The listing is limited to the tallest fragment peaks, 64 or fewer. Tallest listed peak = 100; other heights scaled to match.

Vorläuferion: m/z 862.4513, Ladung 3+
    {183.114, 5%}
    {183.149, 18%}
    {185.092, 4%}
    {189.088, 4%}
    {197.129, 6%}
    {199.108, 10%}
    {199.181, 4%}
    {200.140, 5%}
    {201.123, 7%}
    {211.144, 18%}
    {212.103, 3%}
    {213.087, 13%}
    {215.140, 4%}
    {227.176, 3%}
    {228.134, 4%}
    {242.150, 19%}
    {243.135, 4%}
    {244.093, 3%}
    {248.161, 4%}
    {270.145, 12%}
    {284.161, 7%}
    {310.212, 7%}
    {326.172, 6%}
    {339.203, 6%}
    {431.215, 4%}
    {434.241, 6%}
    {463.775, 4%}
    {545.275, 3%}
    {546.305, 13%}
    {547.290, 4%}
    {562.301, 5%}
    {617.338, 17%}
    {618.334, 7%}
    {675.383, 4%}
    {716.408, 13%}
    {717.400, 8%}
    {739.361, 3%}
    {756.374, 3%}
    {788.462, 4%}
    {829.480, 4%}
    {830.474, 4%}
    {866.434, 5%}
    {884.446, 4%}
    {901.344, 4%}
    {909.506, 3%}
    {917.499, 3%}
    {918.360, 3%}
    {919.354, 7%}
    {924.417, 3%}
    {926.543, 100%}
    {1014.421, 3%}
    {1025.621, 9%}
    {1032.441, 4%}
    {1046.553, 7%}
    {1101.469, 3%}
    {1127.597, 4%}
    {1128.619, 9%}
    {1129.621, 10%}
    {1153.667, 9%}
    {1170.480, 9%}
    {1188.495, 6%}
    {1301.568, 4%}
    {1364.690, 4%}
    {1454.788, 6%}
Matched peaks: y(5) (546.305); y(6) (617.338); y(7) (716.408); y(9) (926.543); y(9)^2 (463.775); y(10) (1025.621); y(11) (1153.667); b(2) (189.088); b(4) (431.215); b(8) (919.354); b(9) (1032.441); b(3)-18 (284.161); b(8)-18 (901.344); b(9)-18 (1014.421); b(10)-18 (1101.469); b(11)-18 (1188.495); b(12)-18 (1301.568); internal SI-18 (183.114); internal PL-28 (183.149); internal VP (197.129); internal LL-28 (199.181); internal QV-28 (200.140); internal SI (201.123); internal PL (211.144); internal IE-28 (215.140); internal LL (227.176); internal QV (228.134); internal LQ (242.150); internal IE (243.135); internal VPL (310.212)
Candidate: TSIEDQ[Deamidated]DELSSLLQVPLVAGTVNR
Match probability: 90%
Modified residues: deamidation on Q6
Share of listed intensity explained: 63%
Bond coverage: 10 of 23
From protein: Eukaryotic translation initiation factor 6 (EIF6, P56537)
Location: 165-188
Order not fixed by the main ion series: T1-S2, I3-E4, D5-E8, S10-L13, P16-L17, G20-R24

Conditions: Derived from Homo sapiens. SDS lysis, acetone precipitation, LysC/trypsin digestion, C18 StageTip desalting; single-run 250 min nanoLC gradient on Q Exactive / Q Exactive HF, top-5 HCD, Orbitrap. Experimental condition: material: cell line; strain: HEYA8. Protease: trypsin. Peptide fragmentation: HCD.